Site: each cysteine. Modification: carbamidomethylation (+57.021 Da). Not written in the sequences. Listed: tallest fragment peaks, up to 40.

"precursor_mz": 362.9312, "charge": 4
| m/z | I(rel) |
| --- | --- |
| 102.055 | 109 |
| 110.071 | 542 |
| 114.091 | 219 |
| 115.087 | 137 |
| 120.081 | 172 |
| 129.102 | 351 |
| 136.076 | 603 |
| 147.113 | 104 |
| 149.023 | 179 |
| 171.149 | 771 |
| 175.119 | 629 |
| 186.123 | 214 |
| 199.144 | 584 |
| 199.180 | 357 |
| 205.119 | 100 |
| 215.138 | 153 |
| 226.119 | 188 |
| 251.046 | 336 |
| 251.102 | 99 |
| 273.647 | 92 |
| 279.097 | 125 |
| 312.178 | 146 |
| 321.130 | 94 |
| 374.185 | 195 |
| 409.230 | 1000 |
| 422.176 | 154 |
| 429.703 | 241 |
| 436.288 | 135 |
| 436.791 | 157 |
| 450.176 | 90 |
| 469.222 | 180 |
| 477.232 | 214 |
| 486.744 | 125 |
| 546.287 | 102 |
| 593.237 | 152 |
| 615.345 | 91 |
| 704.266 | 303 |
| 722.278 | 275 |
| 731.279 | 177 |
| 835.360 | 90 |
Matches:
* VVYDPQSNHPHR	99%
Formula: C63H93N21O19
Theoretical neutral mass: 1447.6957 Da
Precursor error: +0.0 ppm
Matched intensity: 58%
Bond coverage: 7 of 11
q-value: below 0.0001
Precursor neutral mass: 1447.696 Da
Order not fixed by the main ion series: Y3-D4, P5-Q6, S7-N8
Fragment ions: 409.23 is y3+, 171.15 is a2+, 175.12 is y1+, 136.08 is imm Y, 199.14 is b2+, 110.07 is imm H, 429.70 is y7-NH3++, 477.23 is b4+, 374.19 is y6++, 226.12 is internal PQ, 312.18 is y2+, 279.10 is internal YD, 486.74 is y8++, 546.29 is y4+, 205.12 is y3++, 251.10 is internal YD-CO, 273.65 is y4++

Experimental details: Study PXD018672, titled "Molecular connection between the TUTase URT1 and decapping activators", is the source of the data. This sample is of Arabidopsis thaliana origin. Digestion of the proteins employed trypsin.